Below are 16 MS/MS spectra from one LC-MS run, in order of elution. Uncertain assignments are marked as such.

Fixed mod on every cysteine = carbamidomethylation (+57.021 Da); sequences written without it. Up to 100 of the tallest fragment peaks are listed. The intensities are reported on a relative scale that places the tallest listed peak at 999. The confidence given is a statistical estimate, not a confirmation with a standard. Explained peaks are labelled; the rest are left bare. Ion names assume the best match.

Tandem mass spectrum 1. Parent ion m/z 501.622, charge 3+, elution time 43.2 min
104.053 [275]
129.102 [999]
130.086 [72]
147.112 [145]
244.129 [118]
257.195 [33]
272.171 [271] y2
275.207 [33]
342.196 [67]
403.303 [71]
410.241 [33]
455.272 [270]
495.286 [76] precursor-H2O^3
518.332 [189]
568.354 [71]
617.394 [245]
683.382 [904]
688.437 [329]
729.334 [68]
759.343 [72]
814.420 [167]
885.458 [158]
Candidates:
1) HVPAVIAQVSDIPR at M+1 - outside chance
2) PMLVELQKRPYK at M+1 - outside chance
Another sequence also explains some of the peaks.

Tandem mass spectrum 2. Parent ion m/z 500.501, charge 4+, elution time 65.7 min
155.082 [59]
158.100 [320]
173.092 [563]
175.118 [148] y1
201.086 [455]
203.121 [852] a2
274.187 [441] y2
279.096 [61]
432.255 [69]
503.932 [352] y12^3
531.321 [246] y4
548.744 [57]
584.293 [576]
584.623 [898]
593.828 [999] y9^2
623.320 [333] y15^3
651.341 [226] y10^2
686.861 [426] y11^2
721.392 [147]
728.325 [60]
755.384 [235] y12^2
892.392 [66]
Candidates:
1) MVQMHAN[+0.9840]QREEIKEVR - secure

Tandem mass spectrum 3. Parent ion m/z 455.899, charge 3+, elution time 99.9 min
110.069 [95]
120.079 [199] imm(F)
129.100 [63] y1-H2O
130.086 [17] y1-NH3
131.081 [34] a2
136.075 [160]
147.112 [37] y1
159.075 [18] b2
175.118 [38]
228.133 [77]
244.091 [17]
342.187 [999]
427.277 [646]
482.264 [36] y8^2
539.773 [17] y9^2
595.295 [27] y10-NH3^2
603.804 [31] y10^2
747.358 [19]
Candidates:
1) GTQDLRVDFADK at M+1 - probable

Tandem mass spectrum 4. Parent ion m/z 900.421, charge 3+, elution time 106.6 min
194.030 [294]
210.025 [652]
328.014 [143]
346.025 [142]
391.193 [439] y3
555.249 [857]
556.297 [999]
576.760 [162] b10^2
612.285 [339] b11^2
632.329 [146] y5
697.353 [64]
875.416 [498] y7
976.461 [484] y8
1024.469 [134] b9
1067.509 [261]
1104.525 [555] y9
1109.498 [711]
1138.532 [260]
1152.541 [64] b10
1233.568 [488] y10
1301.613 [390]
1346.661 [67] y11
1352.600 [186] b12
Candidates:
1) ESQAHLETQQAELEQTNEQLSER at M+1 - probable

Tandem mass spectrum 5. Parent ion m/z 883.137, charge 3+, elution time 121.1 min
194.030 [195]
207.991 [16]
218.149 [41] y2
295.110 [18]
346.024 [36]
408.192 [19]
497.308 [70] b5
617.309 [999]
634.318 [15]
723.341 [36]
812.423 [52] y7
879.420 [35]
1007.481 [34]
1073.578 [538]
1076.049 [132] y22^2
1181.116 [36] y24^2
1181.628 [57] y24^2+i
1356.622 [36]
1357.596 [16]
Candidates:
1) SAKPIPVIAGTGANSTAEAVHLTQN[+0.9840]AK - uncertain
2) SAKPIPVIAGTGANSTAEAVHLTQ[+0.9840]NAK - outside chance
3) SAKPIPVIAGTGAN[+0.9840]STAEAVHLTQNAK - outside chance
Too few site-determining ions to place the modification firmly.

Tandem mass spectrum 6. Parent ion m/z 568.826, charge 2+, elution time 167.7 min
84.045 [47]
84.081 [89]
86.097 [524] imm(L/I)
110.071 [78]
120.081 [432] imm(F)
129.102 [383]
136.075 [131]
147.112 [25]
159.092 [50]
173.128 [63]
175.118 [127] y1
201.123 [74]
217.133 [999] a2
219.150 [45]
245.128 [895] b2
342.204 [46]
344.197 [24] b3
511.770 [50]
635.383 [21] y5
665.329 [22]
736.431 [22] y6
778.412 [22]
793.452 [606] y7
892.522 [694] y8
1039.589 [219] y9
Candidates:
1) PFVGTLTFVR - secure

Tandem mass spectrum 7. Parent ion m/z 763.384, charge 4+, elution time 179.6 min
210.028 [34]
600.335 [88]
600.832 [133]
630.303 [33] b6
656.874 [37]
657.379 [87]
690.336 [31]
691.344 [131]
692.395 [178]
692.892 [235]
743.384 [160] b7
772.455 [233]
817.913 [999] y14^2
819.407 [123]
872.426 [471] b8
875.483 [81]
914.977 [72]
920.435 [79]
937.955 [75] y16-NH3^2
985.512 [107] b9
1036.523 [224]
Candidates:
1) GRMDVALEITAQEPPDVFNHNLETVPR at M+2 - uncertain

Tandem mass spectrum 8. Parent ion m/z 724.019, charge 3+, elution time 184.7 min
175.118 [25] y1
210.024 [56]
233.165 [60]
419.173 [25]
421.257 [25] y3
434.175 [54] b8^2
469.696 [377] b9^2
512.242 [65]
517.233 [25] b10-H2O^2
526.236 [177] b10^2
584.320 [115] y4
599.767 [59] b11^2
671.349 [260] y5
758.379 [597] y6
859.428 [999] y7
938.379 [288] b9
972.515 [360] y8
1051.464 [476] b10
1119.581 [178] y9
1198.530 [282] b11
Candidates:
1) SPEAEHSEALFLTSSYVFR - probable

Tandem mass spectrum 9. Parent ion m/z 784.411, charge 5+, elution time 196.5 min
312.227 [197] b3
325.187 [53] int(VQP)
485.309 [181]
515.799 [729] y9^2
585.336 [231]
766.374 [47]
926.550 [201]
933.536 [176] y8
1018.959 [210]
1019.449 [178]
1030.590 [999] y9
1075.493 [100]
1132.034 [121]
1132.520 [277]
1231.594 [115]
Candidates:
1) VVILGQDPYHGPGQAHGLCFSVQPGVATPPSLVNIYK at M+2 - uncertain

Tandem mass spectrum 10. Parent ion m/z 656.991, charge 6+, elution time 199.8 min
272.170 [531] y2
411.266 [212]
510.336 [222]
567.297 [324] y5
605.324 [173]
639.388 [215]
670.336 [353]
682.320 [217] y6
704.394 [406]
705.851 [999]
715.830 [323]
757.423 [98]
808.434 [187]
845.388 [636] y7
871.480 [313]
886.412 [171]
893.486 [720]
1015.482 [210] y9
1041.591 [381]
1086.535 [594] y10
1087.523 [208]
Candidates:
1) AVQEMLGHADISTTQIYTHLDFQHLAAVYDSAHPR at M+1 - uncertain

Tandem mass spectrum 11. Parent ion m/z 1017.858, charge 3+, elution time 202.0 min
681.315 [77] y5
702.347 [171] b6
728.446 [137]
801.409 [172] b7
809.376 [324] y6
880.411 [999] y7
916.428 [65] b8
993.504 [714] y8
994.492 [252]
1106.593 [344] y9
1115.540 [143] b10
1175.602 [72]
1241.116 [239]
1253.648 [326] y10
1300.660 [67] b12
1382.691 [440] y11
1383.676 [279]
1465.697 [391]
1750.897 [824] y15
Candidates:
1) IVDDKMVDAQGKPASIEFLLAQTEFER at M+1 - probable

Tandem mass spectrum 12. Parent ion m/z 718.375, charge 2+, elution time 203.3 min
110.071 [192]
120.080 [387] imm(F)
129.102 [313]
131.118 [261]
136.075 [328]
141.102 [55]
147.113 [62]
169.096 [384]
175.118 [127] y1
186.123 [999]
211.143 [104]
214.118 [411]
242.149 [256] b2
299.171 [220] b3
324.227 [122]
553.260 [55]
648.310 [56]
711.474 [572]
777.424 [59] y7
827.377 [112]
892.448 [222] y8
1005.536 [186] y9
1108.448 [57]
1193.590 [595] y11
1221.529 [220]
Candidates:
1) LQGMLDFEAALAR at M+1 - secure

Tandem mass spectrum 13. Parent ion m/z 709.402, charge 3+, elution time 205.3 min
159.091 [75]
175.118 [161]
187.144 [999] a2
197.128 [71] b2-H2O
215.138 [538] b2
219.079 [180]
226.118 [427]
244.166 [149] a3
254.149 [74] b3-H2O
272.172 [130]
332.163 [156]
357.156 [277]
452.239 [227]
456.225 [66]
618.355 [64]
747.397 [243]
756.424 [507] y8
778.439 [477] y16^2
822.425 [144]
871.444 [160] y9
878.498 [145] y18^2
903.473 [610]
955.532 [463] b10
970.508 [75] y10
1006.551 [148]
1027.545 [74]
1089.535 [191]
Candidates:
1) LTGPSLSSLVAKVDPAADAALK at M+2 - probable

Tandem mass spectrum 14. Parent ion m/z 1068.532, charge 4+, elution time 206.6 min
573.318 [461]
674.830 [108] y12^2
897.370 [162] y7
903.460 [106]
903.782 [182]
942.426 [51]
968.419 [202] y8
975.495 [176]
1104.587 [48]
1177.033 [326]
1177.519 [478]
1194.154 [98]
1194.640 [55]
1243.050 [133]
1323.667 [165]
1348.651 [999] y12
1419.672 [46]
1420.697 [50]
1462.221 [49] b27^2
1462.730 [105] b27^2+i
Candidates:
1) SKPPFPAAVGVWGKPTCVNNVETLCNVPAIVAN[+0.9840]GNDWYK - uncertain
2) SKPPFPAAVGVWGKPTCVNNVETLCNVPAIVANGN[+0.9840]DWYK - outside chance
Too few site-determining ions to place the modification firmly.

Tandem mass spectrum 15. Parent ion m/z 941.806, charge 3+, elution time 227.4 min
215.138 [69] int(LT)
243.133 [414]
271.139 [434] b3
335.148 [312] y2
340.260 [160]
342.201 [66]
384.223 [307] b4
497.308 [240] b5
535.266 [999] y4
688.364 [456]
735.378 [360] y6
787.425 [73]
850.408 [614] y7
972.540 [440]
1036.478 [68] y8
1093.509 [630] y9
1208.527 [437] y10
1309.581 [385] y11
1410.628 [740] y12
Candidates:
1) AAQLLTNAGTLASTVTTN[+0.9840]GWDTVSICR at M+1 - probable

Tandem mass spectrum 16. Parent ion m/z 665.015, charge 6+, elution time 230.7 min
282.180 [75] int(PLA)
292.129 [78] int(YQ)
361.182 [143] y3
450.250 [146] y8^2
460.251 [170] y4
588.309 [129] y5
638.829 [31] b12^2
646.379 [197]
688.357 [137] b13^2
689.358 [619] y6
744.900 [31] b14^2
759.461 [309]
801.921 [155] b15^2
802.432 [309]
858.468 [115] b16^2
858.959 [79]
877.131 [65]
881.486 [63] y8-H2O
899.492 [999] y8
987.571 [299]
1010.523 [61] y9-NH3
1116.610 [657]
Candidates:
1) FAAHSAVVDLQHVLNLSESKPLAMSFYQPLTQVGER at M+2 - probable

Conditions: The sample derives from Pseudomonas putida KT2440. Recorded for this sample: strain: PaW85 (KT2440 isogenic); material: whole cells; genotype: rluA deletion; medium: M9 glucose + casamino acids; time: mid-log phase. Protease: trypsin. The mass spectrometer used for acquisition was LTQ Orbitrap XL.